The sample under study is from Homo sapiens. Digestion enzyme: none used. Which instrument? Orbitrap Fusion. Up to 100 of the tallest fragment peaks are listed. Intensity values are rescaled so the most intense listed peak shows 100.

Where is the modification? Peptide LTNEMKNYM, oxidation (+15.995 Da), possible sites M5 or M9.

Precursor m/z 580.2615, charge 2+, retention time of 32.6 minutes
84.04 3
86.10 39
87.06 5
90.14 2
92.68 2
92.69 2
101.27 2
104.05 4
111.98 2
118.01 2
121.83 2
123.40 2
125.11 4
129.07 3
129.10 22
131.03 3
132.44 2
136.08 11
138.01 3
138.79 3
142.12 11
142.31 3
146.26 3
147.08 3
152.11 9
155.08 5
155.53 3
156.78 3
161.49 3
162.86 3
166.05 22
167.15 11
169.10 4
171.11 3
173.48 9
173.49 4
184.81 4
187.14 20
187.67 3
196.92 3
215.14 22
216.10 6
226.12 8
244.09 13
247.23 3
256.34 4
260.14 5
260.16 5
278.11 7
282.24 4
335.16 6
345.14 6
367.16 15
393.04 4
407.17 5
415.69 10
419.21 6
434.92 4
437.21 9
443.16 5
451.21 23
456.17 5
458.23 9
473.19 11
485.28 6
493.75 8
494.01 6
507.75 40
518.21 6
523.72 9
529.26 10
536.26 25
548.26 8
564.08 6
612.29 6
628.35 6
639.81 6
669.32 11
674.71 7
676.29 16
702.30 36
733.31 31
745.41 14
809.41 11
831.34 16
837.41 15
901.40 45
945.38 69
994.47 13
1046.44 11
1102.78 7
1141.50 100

With the modification on M9 there is a fit to y1 at 166.05, y3 at 443.16 and b8 at 994.47; with it on M5 there is not. LTNEMKNYM[Oxidation], modified at M9.

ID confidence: very strong
Ions assigned:
945.38,y7
86.10,immonium L/I
702.30,y5
166.05,y1
215.14,b2
187.14,a2
831.34,y6
994.47,b8
473.19,y7++
1046.44,y8
136.08,immonium Y
523.72,y8++
458.23,b4
548.26,p-CH4SO++
345.14,TNE internal
87.06,immonium N
407.17,y6-H2O++
443.16,y3
104.05,immonium M
84.04,immonium E-H2O